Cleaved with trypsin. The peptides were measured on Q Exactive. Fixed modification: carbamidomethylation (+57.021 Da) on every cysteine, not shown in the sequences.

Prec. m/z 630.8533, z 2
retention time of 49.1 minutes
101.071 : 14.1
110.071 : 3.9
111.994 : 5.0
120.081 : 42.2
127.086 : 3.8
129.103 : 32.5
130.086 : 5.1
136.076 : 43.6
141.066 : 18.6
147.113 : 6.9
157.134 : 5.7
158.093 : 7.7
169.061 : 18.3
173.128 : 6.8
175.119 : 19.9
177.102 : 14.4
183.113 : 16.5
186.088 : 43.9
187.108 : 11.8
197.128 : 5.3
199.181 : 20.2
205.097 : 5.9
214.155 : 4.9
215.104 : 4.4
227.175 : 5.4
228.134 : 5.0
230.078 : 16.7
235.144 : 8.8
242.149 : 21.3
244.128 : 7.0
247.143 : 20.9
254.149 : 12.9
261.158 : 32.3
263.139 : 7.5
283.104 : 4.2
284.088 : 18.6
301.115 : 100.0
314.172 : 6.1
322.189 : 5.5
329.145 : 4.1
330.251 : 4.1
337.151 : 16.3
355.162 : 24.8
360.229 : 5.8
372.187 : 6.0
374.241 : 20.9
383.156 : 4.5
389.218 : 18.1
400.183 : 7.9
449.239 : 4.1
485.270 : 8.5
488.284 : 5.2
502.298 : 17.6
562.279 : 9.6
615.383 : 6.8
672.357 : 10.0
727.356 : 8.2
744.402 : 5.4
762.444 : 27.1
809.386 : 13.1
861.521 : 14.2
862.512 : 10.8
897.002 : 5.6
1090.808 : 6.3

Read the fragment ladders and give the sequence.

For precursor m/z 630.8533 and charge 2+: neutral mass 1259.692 Da.

Reading the y ions from the C-terminus, with water plus a proton (19.018) as the start:
y1 147.113: +128.095 = K
y2 261.158: +114.045 = N
y3 374.241: +113.083 = L/I
y4 502.298: +128.057 = Q
y5 615.383: +113.085 = L/I
y6 762.444: +147.061 = F
y7 861.521: +99.077 = V
Mass difference, last y ion to MH+: 399.18 = a gap of unknown composition

b ions: N-terminus first, starting mass one proton (1.007):
b2 186.088: +185.081 = maybe A + N, or G + Q; order not shown
b3 301.115: +115.027 = D
b4 400.183: +99.068 = V

Combined: <185.081>DVVFLQLNK. These steps give only the mass of each gap. Leu and Ile weigh the same, so both are written L.

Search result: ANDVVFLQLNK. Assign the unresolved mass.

- AN: calculated 185.080, observed 185.081
Peptide mass: 1259.687 Da (calculated).

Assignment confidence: 99%
Fragment matches: 101.071 = Q immonium | 120.081 = F immonium | 129.103 = y(1)-H2O | 130.086 = y(1)-NH3 | 147.113 = y(1) | 158.093 = a(2) | 169.061 = b(2)-NH3 | 186.088 = b(2) | 187.108 = int DV-CO | 214.155 = int LQ-CO | 215.104 = int DV | 228.134 = int LN | 230.078 = int ND | 242.149 = int LQ | 244.128 = y(2)-NH3 | 247.143 = int VF | 261.158 = y(2) | 283.104 = b(3)-H2O | 284.088 = b(3)-NH3 | 301.115 = b(3) | 314.172 = int DVV | 329.145 = int NDV | 360.229 = int VFL | 372.187 = a(4) | 374.241 = y(3) | 383.156 = b(4)-NH3 | 389.218 = int FLQ | 400.183 = b(4) | 485.270 = y(4)-NH3 | 488.284 = int VFLQ | 502.298 = y(4) | 615.383 = y(5) | 762.444 = y(6) | 861.521 = y(7)